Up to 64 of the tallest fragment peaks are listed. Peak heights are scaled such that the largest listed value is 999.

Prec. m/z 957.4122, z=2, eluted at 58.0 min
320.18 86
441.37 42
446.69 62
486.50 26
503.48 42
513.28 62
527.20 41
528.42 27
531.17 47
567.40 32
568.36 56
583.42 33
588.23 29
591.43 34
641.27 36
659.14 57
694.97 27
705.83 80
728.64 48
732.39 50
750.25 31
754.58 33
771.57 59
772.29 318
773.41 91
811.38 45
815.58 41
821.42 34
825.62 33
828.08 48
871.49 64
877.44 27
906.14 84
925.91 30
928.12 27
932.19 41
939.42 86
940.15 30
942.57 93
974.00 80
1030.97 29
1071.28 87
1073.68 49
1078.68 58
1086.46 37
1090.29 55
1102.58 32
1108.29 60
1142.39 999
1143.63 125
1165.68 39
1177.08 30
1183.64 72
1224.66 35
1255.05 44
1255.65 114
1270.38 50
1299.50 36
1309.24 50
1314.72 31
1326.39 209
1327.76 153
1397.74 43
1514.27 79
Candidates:
1. DDSQAAAIAENNNSIM(+15.99)SF - very high
Modified residues: oxidation on M16
Calculated mass: 1912.8109 Da
Error: -0.5 ppm
Explained intensity: 48%
Bonds covered: 8 of 17
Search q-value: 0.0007
From protein: Breast carcinoma-amplified sequence 1 (BCAS1, O75363)
Organism: Homo sapiens
Termini: one end was not made by the enzyme
Peak labels: 513.28 y4 | 828.08 y7 | 942.57 y8 | 1071.28 y9 | 1142.39 y10 | 1255.65 y11 | 1326.39 y12 | 1397.74 y13 | 588.23 b6 | 659.14 b7 | 772.29 b8 | 1086.46 b11 | 811.38 y7-NH3 | 641.27 b7-H2O | 773.41 b8 13C

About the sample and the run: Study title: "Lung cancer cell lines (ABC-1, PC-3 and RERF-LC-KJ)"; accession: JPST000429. Species: Homo sapiens. Conditions of this sample: strain: RERF-LC-KJ; material: cells; health: lung adenocarcinoma. Digested with trypsin. The mass spectrometer used was LTQ Orbitrap, with CID as the fragmentation method. Low-resolution MS/MS; allow 0.5 m/z on fragment masses.